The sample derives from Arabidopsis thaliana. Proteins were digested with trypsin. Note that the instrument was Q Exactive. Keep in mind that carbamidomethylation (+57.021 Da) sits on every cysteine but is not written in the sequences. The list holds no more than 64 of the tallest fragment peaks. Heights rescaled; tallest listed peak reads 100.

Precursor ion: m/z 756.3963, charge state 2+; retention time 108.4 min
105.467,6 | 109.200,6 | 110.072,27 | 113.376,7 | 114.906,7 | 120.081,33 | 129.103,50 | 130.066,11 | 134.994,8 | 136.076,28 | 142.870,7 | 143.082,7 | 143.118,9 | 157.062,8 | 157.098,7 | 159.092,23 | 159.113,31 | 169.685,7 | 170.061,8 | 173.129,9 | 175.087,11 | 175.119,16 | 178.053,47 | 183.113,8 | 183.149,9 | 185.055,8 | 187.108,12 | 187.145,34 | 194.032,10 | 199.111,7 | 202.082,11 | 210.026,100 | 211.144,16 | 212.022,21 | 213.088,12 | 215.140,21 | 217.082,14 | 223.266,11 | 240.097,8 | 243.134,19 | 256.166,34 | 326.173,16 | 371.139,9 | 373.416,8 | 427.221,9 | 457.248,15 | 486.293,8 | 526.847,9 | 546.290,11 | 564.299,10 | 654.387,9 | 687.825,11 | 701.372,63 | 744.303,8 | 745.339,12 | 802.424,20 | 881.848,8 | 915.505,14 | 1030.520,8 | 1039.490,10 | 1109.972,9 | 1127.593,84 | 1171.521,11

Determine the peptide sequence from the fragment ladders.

The precursor has m/z 756.3963 and charge 2+, which gives a neutral mass of 1510.778 Da.

The y ions, taken from the C-terminus, build up from water plus a proton (19.018):
y1 175.119: +156.101 = R
y ion 457.248: +282.129 = a stretch of undetermined residues
y ion 701.372: +244.124 = a gap, perhaps F + P, or L/I + M
y ion 802.424: +101.052 = T
y ion 915.505: +113.081 = L/I
y ion 1030.520: +115.015 = D
y ion 1127.593: +97.073 = P
From the end of the y ladder to the whole peptide (MH+): 384.19 = a stretch of undetermined residues

Series: b; read from: N-terminus; start: a proton (1.007):
b2 143.082: +142.075 = a mass that would fit A + A
b3 256.166: +113.084 = L/I

b 256.166 plus y 1127.593 differs from the neutral mass plus two protons by 129.03 = E

Result: [gap 142.075]LEPDLT[gap 244.124][gap 282.129]R, incomplete where a mass is shown. L stands for leucine or isoleucine, which have the same mass.

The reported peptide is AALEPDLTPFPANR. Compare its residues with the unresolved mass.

The gap of 142.075 is AA, calculated 142.074.
The gap of 244.124 is PF, calculated 244.121.
The gap of 282.129 is PAN, calculated 282.133.
The whole peptide comes to 1510.778 Da, against 1510.778 measured.

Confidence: almost certain, 99%
Labelled peaks: F immonium (120.081), b2 (143.082), y1 (175.119), b3 (256.166), int. PDL (326.173), int. PDLT (427.221), y4 (457.248), y10²⁺ (564.299), y6 (701.372), y7 (802.424), y8 (915.505), y9 (1030.520), y10 (1127.593)